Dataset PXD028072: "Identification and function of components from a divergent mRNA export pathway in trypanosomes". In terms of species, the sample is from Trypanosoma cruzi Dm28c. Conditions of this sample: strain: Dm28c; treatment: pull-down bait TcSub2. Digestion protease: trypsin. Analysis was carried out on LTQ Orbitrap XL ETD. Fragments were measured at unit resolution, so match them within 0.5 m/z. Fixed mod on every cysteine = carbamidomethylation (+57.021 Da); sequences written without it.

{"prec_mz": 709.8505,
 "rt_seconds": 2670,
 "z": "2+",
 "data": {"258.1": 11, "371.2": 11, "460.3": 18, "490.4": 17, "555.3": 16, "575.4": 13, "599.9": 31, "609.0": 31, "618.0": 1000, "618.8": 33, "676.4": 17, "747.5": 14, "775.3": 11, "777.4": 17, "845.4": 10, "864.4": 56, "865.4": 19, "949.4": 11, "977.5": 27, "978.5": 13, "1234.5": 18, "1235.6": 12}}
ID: ALPCLSTTDEGVR
Probability: 0.99
Mods: only the fixed ones | Calculated monoisotopic mass: 1417.6871 Da | Precursor mass error: -0.5 ppm | Intensity explained: 85% | Bonds covered: 5 of 12 | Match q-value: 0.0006 | Organism: Trypanosoma cruzi | Order not fixed by the main ion series: A1-L2, P3-C4, S6-T8, E10-R13
Assignments: 460.3: y4; 575.4: y5; 864.4: y8; 977.5: y9; 618.0: y11++; 555.3: b5; 609.0: y11-H2O++; 865.4: y8 isotope; 978.5: y9 isotope